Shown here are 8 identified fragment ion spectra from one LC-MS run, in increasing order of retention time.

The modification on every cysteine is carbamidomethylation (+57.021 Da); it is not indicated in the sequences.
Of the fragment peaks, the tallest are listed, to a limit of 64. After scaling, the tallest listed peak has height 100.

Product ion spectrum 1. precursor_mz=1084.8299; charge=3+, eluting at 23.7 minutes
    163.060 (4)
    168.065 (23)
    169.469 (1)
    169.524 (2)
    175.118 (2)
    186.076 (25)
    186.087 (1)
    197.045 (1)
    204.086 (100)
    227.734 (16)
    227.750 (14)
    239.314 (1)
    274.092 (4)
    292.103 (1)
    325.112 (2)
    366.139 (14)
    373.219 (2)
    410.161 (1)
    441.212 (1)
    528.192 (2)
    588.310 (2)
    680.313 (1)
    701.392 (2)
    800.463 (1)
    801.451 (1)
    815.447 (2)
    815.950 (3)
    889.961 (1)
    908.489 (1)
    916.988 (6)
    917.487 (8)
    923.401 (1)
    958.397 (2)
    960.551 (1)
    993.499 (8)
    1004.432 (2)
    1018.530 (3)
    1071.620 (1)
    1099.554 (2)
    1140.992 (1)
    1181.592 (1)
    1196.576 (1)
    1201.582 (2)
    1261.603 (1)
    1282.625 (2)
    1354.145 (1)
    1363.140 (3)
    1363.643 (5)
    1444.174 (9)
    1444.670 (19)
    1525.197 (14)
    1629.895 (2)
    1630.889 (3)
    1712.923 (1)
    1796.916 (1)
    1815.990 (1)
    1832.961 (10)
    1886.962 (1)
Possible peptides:
- GKANSTGTLVITNPTR, glycosylated (about 1623 Da of glycan, composition uncertain) - probable
Fragment ions:
* 168.065 = oxonium HexNAc-2H2O
* 175.118 = y1
* 186.076 = oxonium HexNAc-H2O
* 186.087 = int AN
* 204.086 = oxonium HexNAc
* 366.139 = oxonium HexHexNAc
* 373.219 = y3
* 441.212 = b5-NH3
* 528.192 = oxonium Hex2HexNAc
* 588.310 = y5
* 701.392 = y6
* 800.463 = y7
* 815.447 = Y0^2
* 815.950 = Y0^2 M+1
* 916.988 = Y1^2
* 917.487 = Y1^2 M+1
* 1018.530 = Y2^2
* 1071.620 = y10
* 1099.554 = Y3^2
* 1261.603 = Y5^2
* 1629.895 = Y0
* 1630.889 = Y0 M+1
* 1832.961 = Y1

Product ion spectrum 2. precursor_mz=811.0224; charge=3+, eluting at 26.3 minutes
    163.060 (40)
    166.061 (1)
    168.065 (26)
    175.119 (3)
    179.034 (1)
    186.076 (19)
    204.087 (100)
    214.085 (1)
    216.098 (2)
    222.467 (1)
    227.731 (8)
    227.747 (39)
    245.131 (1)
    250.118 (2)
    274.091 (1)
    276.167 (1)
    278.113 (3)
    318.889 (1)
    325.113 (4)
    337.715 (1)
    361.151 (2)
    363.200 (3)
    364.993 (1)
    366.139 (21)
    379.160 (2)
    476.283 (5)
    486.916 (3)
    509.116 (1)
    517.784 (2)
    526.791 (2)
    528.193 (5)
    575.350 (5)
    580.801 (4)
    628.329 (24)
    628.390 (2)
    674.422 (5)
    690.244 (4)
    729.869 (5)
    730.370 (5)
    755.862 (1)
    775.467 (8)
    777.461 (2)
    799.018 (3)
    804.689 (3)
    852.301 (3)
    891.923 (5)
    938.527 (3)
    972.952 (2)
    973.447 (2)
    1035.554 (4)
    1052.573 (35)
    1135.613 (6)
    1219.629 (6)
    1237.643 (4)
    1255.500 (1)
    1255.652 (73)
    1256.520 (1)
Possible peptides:
- N(+1378.48)YTVVLSTR - probable
Modifications: an N-glycan of composition HexNAc2Hex6 on N1
Calculated monoisotopic mass: 2430.0419 Da
Bond coverage: 8 of 8
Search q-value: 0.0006
Fragment ions:
* 168.065 = oxonium HexNAc-2H2O
* 175.119 = y1
* 186.076 = oxonium HexNAc-H2O
* 204.087 = oxonium HexNAc
* 250.118 = a2
* 276.167 = y2
* 278.113 = b2
* 337.715 = y6^2
* 361.151 = b3-H2O
* 363.200 = y3
* 366.139 = oxonium HexHexNAc
* 379.160 = b3
* 476.283 = y4
* 486.916 = Y2^3
* 526.791 = Y0^2
* 528.193 = oxonium Hex2HexNAc
* 575.350 = y5
* 628.329 = Y1^2
* 674.422 = y6
* 729.869 = Y2^2
* 730.370 = Y2^2 M+1
* 775.467 = y7
* 891.923 = Y4^2
* 938.527 = y8
* 972.952 = Y5^2
* 973.447 = Y5^2 M+1
* 1052.573 = Y0
* 1255.652 = Y1

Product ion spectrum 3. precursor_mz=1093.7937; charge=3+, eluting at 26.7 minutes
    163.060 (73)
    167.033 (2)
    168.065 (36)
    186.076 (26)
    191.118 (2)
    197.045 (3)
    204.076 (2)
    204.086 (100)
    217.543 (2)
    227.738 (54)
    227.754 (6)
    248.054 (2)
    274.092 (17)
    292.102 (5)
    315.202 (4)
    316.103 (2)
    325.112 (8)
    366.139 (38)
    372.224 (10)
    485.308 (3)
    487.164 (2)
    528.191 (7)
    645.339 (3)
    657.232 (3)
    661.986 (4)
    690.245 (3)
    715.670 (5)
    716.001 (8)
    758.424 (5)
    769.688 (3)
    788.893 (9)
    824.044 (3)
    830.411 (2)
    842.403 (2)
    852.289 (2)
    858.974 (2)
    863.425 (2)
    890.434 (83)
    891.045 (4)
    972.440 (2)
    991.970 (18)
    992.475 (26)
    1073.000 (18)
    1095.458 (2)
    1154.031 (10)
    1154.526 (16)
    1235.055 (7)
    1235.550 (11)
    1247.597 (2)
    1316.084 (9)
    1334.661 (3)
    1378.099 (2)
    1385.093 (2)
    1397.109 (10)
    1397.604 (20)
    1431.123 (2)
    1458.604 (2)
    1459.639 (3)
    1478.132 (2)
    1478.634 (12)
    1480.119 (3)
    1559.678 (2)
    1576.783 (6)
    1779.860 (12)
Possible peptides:
- KNSTLCDLCIGPAK, glycosylated (about 1703 Da of glycan, composition uncertain) - probable
Fragment ions:
* 168.065 = oxonium HexNAc-2H2O
* 186.076 = oxonium HexNAc-H2O
* 204.086 = oxonium HexNAc
* 315.202 = y3
* 366.139 = oxonium HexHexNAc
* 372.224 = y4
* 485.308 = y5
* 528.191 = oxonium Hex2HexNAc
* 645.339 = y6
* 715.670 = Y3^3
* 716.001 = Y3^3 M+1
* 758.424 = y7
* 769.688 = Y4^3
* 788.893 = Y0^2
* 890.434 = Y1^2
* 991.970 = Y2^2
* 992.475 = Y2^2 M+1
* 1073.000 = Y3^2
* 1154.031 = Y4^2
* 1154.526 = Y4^2 M+1
* 1235.055 = Y5^2
* 1235.550 = Y5^2 M+1
* 1247.597 = y11
* 1576.783 = Y0
* 1779.860 = Y1

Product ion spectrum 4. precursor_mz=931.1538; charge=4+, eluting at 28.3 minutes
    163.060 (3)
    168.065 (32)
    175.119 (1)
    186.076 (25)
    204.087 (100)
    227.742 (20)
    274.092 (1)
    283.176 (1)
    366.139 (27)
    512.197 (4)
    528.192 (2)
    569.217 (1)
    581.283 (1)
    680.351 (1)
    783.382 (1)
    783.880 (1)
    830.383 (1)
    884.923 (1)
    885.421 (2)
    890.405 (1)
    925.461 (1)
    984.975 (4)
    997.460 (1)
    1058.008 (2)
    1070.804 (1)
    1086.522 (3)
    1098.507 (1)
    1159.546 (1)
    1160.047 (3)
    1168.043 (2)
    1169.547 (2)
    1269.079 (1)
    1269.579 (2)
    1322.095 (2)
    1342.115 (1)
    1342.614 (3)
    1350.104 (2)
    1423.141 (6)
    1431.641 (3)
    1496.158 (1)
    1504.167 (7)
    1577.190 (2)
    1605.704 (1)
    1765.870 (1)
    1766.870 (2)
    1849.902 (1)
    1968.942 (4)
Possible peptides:
- ISPGKNATGMEVGWYR plus an N-glycan near 1956 Da; its composition is open - probable
Fragment ions:
* 168.065 = oxonium HexNAc-2H2O
* 175.119 = y1
* 186.076 = oxonium HexNAc-H2O
* 204.087 = oxonium HexNAc
* 283.176 = int PGK
* 366.139 = oxonium HexHexNAc
* 512.197 = oxonium HexHexNAcFuc
* 528.192 = oxonium Hex2HexNAc
* 581.283 = y4
* 680.351 = y5
* 783.382 = y14^2
* 783.880 = y14^2 M+1
* 984.975 = Y1^2
* 997.460 = y8
* 1058.008 = Y1+Fuc^2
* 1086.522 = b11
* 1098.507 = y9
* 1159.546 = Y2+Fuc^2
* 1160.047 = Y2+Fuc^2 M+1
* 1169.547 = y10
* 1765.870 = Y0
* 1766.870 = Y0 M+1
* 1968.942 = Y1

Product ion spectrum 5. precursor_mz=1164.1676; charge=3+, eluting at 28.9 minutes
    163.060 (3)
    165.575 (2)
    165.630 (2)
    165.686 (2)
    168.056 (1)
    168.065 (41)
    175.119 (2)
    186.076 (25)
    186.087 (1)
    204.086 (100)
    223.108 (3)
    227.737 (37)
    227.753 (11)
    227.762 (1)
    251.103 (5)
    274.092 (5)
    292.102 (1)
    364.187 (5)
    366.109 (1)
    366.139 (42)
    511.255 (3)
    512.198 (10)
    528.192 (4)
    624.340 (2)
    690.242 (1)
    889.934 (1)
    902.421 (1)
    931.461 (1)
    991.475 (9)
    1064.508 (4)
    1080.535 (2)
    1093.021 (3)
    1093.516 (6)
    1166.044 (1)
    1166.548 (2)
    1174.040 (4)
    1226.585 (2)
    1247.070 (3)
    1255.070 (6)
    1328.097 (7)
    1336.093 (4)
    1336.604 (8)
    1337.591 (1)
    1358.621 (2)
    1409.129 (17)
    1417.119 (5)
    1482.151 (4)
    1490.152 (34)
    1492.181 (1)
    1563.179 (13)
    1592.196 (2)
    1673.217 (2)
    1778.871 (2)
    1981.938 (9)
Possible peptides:
- SYIFIYDGNKNSTTR plus an N-glycan near 1712 Da; its composition is open - probable
Fragment ions:
* 168.065 = oxonium HexNAc-2H2O
* 175.119 = y1
* 186.076 = oxonium HexNAc-H2O
* 204.086 = oxonium HexNAc
* 223.108 = a2
* 251.103 = b2
* 364.187 = b3
* 366.139 = oxonium HexHexNAc
* 511.255 = b4
* 512.198 = oxonium HexHexNAcFuc
* 528.192 = oxonium Hex2HexNAc
* 624.340 = b5
* 889.934 = Y0^2
* 902.421 = b7
* 991.475 = Y1^2
* 1064.508 = Y1+Fuc^2
* 1093.021 = Y2^2
* 1093.516 = Y2^2 M+1
* 1166.044 = Y2+Fuc^2
* 1166.548 = Y2+Fuc^2 M+1
* 1174.040 = Y3^2
* 1255.070 = Y4^2
* 1336.093 = Y5^2
* 1336.604 = Y5^2 M+1
* 1778.871 = Y0
* 1981.938 = Y1

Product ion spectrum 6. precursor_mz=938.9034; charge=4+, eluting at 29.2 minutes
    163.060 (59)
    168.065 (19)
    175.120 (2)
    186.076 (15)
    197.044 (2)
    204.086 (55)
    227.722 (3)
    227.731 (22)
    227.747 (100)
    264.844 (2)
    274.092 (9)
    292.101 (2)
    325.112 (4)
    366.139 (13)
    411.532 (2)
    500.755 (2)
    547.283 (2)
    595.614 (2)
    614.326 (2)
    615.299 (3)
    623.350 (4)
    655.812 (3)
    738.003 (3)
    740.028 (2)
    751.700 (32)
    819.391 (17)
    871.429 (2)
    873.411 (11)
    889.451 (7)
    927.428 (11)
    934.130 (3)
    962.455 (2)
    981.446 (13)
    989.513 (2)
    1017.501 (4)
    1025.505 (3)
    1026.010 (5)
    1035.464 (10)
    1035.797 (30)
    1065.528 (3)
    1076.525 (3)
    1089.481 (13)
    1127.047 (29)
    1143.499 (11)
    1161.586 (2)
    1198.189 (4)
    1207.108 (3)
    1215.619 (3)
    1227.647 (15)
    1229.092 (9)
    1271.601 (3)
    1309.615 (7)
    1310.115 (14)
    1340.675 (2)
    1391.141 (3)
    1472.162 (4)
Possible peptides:
- HENNTNLPIQHEFSLTR plus an N-glycan near 1703 Da; its composition is open - probable
Fragment ions:
* 168.065 = oxonium HexNAc-2H2O
* 175.120 = y1
* 186.076 = oxonium HexNAc-H2O
* 204.086 = oxonium HexNAc
* 366.139 = oxonium HexHexNAc
* 614.326 = y10^2
* 623.350 = y5
* 751.700 = Y1^3
* 819.391 = Y2^3
* 873.411 = Y3^3
* 889.451 = y7
* 927.428 = Y4^3
* 981.446 = Y5^3
* 1017.501 = y8
* 1025.505 = Y0^2
* 1026.010 = Y0^2 M+1
* 1127.047 = Y1^2
* 1227.647 = y10
* 1309.615 = Y3^2
* 1310.115 = Y3^2 M+1

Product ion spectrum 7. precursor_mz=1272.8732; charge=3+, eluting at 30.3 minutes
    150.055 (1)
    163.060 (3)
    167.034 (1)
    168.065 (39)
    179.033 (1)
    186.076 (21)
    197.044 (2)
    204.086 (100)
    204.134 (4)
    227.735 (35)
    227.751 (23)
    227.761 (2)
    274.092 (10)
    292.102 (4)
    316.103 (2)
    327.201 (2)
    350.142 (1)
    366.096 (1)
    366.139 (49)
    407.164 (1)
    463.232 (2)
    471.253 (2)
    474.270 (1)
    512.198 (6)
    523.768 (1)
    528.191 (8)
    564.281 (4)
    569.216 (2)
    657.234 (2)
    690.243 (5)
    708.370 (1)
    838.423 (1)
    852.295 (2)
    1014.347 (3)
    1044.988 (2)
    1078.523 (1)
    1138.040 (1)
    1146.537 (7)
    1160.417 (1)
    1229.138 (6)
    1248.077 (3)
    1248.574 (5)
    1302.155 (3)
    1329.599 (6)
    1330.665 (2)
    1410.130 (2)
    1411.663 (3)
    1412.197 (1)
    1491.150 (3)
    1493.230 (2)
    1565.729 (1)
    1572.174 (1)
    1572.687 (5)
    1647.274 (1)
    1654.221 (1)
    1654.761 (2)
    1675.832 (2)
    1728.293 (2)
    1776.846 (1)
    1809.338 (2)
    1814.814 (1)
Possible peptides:
- VINFYAGANQSM(+15.99)NVTCVGK carrying about 1728 Da of N-glycan of unsettled composition - probable
Fragment ions:
* 168.065 = oxonium HexNAc-2H2O
* 186.076 = oxonium HexNAc-H2O
* 204.086 = oxonium HexNAc
* 204.134 = y2
* 327.201 = b3
* 366.139 = oxonium HexHexNAc
* 463.232 = y4
* 474.270 = b4
* 512.198 = oxonium HexHexNAcFuc
* 528.191 = oxonium Hex2HexNAc
* 564.281 = y5
* 708.370 = b6
* 1044.988 = Y0^2
* 1078.523 = b10
* 1146.537 = Y1^2
* 1248.077 = Y2^2
* 1248.574 = Y2^2 M+1
* 1410.130 = Y4^2
* 1491.150 = Y5^2

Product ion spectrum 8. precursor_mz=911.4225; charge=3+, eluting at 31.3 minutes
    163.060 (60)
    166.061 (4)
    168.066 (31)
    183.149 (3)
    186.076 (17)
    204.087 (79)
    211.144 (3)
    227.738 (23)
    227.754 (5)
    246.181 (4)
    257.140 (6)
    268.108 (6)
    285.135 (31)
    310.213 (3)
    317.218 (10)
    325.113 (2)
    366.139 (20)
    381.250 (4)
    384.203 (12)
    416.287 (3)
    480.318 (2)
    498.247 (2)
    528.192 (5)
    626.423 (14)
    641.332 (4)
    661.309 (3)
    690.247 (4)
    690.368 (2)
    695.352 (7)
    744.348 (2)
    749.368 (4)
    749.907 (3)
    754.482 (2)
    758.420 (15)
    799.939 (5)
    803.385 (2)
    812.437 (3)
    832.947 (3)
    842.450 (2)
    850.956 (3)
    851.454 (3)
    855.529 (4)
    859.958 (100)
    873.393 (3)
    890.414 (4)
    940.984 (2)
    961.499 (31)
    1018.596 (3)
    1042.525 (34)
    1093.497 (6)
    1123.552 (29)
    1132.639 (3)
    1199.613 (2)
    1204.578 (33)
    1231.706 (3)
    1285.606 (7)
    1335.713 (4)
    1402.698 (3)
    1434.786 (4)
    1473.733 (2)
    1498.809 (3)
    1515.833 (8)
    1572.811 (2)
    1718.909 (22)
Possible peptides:
- FHVN(+1216.42)YTQPLVAVK - probable
Modifications: an N-glycan of composition HexNAc2Hex5 on N4
Calculated monoisotopic mass: 2731.2474 Da
Bond coverage: 9 of 12
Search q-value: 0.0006
Fragment ions:
* 168.066 = oxonium HexNAc-2H2O
* 183.149 = int PL-CO
* 186.076 = oxonium HexNAc-H2O
* 204.087 = oxonium HexNAc
* 211.144 = int PL
* 246.181 = y2
* 257.140 = a2
* 285.135 = b2
* 310.213 = int PLV
* 317.218 = y3
* 366.139 = oxonium HexHexNAc
* 381.250 = int PLVA
* 384.203 = b3
* 416.287 = y4
* 480.318 = int PLVAV
* 498.247 = b4
* 528.192 = oxonium Hex2HexNAc
* 626.423 = y6
* 641.332 = Y2^3
* 661.309 = b5
* 695.352 = Y3^3
* 744.348 = b6-H2O
* 749.368 = Y4^3
* 754.482 = y7
* 758.420 = Y0^2
* 803.385 = Y5^3
* 855.529 = y8
* 859.958 = Y1^2
* 873.393 = b7-NH3
* 890.414 = b7
* 961.499 = Y2^2
* 1018.596 = y9
* 1042.525 = Y3^2
* 1123.552 = Y4^2
* 1132.639 = y10
* 1199.613 = b10
* 1204.578 = Y5^2
* 1231.706 = y11
* 1515.833 = Y0
* 1718.909 = Y1

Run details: Cleavage enzyme: trypsin. Ion dissociation was performed by HCD.